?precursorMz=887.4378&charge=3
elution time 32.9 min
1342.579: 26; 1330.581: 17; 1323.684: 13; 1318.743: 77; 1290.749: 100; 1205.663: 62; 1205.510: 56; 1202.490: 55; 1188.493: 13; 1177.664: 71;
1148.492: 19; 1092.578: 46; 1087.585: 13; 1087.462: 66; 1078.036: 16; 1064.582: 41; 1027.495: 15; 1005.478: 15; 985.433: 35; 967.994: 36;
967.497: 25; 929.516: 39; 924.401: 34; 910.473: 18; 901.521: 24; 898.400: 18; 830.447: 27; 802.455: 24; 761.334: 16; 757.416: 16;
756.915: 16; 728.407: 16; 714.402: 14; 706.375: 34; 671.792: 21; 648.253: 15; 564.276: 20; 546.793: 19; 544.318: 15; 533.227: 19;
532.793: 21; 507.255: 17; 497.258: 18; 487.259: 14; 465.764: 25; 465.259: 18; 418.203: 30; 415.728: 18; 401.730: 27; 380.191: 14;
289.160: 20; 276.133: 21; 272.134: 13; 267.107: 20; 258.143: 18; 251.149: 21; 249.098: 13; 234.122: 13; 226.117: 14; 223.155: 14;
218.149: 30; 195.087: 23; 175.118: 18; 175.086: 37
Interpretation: SKDRFPVVYLLHGYSGNYGSW[Oxidation]AK
Posterior probability: 0.75
Runners-up: none of these (0.25)
Observed mass: 2659.292 Da
Ion assignments: 218.149 = y2 | 415.728 = b7^2 | 465.259 = b8^2 | 487.259 = b4 | 507.255 = y4 | 546.793 = b9^2 | 564.276 = y5 | 671.792 = y12^2 | 728.407 = b12^2 | 756.915 = b13^2 | 757.416 = b13^2 iso1 | 802.455 = a7 | 830.447 = b7 | 898.400 = y8 | 901.521 = a8 | 910.473 = b16^2 | 929.516 = b8 | 967.497 = b17^2 | 967.994 = b17^2 iso1 | 985.433 = y9 | 1005.478 = y18-17^2 | 1064.582 = a9 | 1092.578 = b9 | 1148.492 = y10 | 1177.664 = a10 | 1188.493 = y11-17 | 1205.510 = y11 | 1205.663 = b10 | 1290.749 = a11 | 1318.743 = b11 | 1342.579 = y12

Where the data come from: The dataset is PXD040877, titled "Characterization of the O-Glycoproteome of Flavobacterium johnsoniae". Derived from Flavobacterium johnsoniae UW101. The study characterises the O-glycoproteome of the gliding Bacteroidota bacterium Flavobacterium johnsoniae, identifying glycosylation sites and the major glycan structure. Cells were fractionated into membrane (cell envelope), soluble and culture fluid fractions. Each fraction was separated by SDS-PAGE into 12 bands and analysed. Sample details: strain: UW101; material: soluble fraction; extract: SDS-PAGE gel bands, trypsin digest. The peptides result from digestion with trypsin. Instrument used: Orbitrap Fusion Lumos.